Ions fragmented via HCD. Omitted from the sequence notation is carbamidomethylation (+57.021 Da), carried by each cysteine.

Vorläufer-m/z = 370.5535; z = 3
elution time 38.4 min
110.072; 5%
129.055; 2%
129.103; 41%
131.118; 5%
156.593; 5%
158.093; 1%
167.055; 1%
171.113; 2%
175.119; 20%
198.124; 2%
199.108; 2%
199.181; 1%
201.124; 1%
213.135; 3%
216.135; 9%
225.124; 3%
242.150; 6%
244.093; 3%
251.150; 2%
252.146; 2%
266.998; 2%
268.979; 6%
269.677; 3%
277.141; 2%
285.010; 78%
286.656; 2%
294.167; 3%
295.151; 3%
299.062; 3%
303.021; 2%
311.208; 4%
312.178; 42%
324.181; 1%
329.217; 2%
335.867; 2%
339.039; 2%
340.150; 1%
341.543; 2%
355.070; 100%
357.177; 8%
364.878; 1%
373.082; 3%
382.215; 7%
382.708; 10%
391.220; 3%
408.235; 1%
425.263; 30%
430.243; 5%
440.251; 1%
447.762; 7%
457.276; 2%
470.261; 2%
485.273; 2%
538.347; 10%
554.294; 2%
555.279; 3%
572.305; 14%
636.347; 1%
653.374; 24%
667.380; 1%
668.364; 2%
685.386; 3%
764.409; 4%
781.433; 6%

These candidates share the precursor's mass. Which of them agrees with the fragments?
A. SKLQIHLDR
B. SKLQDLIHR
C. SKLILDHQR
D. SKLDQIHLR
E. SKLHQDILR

B, sequence SKLQDLIHR. Ion types: b and y; matched: 8 for A, 17 for B, 6 for C, 13 for D and 6 for E.

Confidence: 0.98
Interpreted peaks: y1 +R (175.119), y2 +H (312.178), y2++ (156.593), y3 +I (425.263), y3++ (213.135), y4 +L (538.347), y4++ (269.677), y5 +D (653.374), y6 +Q (781.433), y6++ (391.220), y7++ +L (447.762), y8+++ +K (341.543), b2 +SK (216.135), b3 +L (329.217), b4 +Q (457.276), b5 +D (572.305), b5++ (286.656), b6 +L (685.386), y1-NH3 (158.093), y2-H2O (294.167), y2-NH3 (295.151), y3-NH3 (408.235), y5-NH3 (636.347), y6-NH3 (764.409), y6-H2O++ (382.215), y6-NH3++ (382.708), b2-H2O (198.124), b2-NH3 (199.108), b3-H2O (311.208), b4-NH3 (440.251), b5-H2O (554.294), b5-NH3 (555.279), b6-H2O (667.380), b6-NH3 (668.364), precursor-NH3+++ (364.878), internal LQ (242.150), internal QD (244.093), internal IH (251.150), internal LQD (357.177), internal LQDL (470.261), internal KLQD (485.273), immonium H (110.072)